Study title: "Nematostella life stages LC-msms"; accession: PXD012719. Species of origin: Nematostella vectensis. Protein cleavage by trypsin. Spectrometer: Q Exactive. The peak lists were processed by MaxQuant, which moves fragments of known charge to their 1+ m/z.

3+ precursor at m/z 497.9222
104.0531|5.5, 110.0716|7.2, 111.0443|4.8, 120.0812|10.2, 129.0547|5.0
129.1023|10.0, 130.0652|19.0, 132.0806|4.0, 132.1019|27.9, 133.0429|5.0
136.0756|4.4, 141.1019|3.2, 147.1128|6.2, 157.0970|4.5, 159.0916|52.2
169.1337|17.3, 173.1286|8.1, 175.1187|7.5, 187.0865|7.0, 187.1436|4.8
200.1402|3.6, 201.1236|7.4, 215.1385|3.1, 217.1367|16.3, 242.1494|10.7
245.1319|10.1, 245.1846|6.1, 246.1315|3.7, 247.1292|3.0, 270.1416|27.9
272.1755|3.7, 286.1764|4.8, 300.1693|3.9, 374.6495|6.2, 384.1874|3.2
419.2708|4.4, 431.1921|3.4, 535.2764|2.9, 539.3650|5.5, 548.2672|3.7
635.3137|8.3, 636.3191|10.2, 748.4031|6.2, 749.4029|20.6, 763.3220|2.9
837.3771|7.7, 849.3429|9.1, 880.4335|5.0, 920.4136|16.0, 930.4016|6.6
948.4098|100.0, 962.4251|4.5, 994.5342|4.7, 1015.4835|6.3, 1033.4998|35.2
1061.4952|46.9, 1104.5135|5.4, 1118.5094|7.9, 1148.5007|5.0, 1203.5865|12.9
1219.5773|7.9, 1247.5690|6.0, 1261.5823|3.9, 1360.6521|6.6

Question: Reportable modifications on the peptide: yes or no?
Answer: Yes: carbamidomethylation on C3.

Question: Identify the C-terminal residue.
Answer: Leucine or isoleucine [L/I].

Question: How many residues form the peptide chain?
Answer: The peptide is 13 residues long.

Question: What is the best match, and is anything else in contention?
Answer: VTC(+57.02)AHGHGQIWLI
Posterior probability: 98%

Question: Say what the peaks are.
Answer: b9 at 948.41 | imm W at 159.09 | b10 at 1061.50 | a10 at 1033.50 | y1 at 132.10 | a9 at 920.41 | internal QI at 242.15 | a2 at 173.13 | a11 at 1219.58 | b2 at 201.12 | imm H at 110.07 | b9-18 at 930.40 | b12 at 1360.65 | y2 at 245.18 | b11 at 1247.57 | imm C(cam) at 133.04 | internal IW at 300.17 | internal IW-28 at 272.18 | b7 at 763.32

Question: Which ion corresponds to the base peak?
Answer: m/z 948.4098 = b9; the first 9 residues (VTCAHGHGQ), charge 1+.

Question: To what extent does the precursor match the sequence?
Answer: Theory gives m/z 497.9224; the error is then -0.3 ppm.

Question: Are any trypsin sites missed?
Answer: No missed cleavages.